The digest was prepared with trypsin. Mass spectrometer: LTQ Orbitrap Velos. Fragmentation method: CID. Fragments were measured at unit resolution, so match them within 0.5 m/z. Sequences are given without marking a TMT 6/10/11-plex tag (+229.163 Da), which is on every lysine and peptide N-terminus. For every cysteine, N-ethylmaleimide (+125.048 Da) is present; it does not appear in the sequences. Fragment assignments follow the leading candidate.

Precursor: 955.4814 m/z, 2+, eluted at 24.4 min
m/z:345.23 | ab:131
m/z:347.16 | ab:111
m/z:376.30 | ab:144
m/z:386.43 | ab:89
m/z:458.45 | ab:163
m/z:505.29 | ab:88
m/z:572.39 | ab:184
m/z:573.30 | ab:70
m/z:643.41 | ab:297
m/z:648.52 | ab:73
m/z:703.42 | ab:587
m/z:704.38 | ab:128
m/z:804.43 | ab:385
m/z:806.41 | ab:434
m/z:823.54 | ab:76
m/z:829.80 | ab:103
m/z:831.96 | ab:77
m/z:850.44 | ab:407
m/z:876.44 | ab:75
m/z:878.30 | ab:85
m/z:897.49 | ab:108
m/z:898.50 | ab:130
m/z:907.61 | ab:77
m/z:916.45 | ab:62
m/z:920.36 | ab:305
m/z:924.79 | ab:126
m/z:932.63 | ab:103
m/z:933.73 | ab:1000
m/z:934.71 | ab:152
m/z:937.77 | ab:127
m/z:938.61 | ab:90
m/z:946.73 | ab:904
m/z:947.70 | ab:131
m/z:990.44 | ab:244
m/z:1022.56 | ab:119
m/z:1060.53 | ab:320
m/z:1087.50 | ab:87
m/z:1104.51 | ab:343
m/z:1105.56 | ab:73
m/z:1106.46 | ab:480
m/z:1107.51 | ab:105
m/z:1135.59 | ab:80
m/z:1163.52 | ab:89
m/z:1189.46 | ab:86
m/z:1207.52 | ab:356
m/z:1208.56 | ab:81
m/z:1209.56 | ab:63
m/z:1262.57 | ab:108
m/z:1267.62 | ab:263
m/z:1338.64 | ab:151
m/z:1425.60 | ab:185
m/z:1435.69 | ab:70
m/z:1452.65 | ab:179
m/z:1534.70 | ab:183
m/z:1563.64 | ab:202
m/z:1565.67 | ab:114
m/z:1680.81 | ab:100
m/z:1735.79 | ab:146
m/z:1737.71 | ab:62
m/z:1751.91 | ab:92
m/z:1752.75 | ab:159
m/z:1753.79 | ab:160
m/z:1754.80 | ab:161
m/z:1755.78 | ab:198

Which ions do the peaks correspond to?
y3	347.16
b2	386.43
b4	648.52
b6	850.44
p-H2O++	946.73
b8	1022.56
y10	1060.53
b9	1135.59
y12	1262.57
y13	1425.60
b13	1563.64
b15	1735.79

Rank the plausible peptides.
GVVYSDTALQGQDGDR [confident]

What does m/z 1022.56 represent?
Ion b8 is the peak at m/z 1022.56: the first 8 residues (GVVYSDTA), charge 1+.

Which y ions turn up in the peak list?
y3, y10, y12 and y13.

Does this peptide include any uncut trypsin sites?
No.